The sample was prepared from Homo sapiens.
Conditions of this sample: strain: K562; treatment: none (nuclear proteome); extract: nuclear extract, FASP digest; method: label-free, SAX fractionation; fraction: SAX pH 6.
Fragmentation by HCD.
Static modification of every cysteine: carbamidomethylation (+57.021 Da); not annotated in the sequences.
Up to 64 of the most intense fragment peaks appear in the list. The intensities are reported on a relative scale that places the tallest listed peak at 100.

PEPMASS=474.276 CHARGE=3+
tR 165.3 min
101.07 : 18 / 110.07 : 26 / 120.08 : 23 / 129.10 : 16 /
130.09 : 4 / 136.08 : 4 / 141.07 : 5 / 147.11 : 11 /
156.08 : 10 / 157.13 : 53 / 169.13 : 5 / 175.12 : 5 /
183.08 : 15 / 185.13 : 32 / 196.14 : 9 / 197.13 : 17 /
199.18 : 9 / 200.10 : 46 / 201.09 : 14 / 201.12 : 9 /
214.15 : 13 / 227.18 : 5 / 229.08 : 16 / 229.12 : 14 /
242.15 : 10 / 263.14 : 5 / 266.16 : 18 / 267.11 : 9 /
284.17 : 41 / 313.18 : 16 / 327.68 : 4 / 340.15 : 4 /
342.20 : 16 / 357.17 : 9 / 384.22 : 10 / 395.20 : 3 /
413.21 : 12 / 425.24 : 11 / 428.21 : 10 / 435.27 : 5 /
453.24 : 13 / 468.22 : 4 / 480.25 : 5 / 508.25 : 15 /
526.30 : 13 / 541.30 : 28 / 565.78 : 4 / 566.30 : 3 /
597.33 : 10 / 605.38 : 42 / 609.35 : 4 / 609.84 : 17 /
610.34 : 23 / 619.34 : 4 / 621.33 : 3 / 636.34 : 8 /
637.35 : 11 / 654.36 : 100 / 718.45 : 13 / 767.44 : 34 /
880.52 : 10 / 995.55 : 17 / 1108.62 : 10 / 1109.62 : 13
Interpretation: IAQLDLLGALEHK
Estimated confidence: high
PTMs: none
Formula: C64H109N17O19
Source protein: ATP-dependent RNA helicase DHX33 (DHX33, Q9H6R0)
Position in protein: 472-484
Taxon: Homo sapiens
Precursor neutral mass: 1419.806 Da
Stretches of unproven order: I1-A2
Fragment matches: 101.07 -> imm Q, 110.07 -> imm H, 129.10 -> y1-H2O+, 130.09 -> y1-NH3+, 147.11 -> y1+, 157.13 -> a2+, 185.13 -> b2+, 199.18 -> int. LL-CO, 200.10 -> int. AQ, 201.12 -> int. LD-CO, 214.15 -> int. QL-CO, 227.18 -> int. LL, 229.12 -> int. LD, 242.15 -> int. QL, 266.16 -> y2-H2O+, 267.11 -> int. EH, 284.17 -> y2+, 313.18 -> b3+, 327.68 -> y6++, 342.20 -> int. LDL, 357.17 -> int. QLD, 384.22 -> y7++, 395.20 -> y3-H2O+, 413.21 -> y3+, 428.21 -> int. AQLD, 526.30 -> y4+, 541.30 -> b5+, 597.33 -> y5+, 609.84 -> y11-H2O++, 610.34 -> y11-H2O++ isotope, 636.34 -> y6-H2O+, 637.35 -> b6-NH3+, 654.36 -> y6+, 767.44 -> y7+, 880.52 -> y8+, 995.55 -> y9+, 1108.62 -> y10+, 1109.62 -> y10+ isotope